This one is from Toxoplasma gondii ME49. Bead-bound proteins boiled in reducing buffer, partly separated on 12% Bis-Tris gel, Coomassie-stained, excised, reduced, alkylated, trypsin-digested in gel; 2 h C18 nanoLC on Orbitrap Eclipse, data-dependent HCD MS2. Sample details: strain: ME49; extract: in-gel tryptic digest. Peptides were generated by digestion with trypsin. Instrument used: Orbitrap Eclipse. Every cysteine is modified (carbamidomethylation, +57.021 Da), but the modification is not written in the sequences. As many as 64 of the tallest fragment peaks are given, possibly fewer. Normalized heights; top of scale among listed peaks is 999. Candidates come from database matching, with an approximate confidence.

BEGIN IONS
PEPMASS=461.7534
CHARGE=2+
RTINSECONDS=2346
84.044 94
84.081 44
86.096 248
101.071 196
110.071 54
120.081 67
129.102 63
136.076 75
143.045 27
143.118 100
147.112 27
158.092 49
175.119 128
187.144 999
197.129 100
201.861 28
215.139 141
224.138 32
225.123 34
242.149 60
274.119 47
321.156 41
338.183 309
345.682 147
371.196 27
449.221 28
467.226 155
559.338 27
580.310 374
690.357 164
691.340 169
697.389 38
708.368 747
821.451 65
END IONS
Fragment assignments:
m/z 175.12: y1
m/z 338.18: y2
m/z 580.31: y4
m/z 708.37: y5
m/z 821.45: y6
m/z 215.14: b2
m/z 158.09: y1-NH3
m/z 321.16: y2-NH3
m/z 690.36: y5-H2O
m/z 691.34: y5-NH3
m/z 345.68: y5-H2O²⁺
m/z 197.13: b2-H2O
m/z 187.14: a2
m/z 242.15: internal-IQ
m/z 84.04: immonium E-H2O
m/z 86.10: immonium L/I
m/z 101.07: immonium Q
m/z 136.08: immonium Y
Ranking:
* TIQELYR (confidence 0.95)
Theoretical neutral mass: 921.4920 Da
Share of listed intensity explained: 84%
Bonds covered: 5 of 6
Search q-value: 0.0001
Source protein: Type I fatty acid synthase, putative (TGME49_294820, A0A125YWR9)
Species: Toxoplasma gondii
Observed mass: 921.492 Da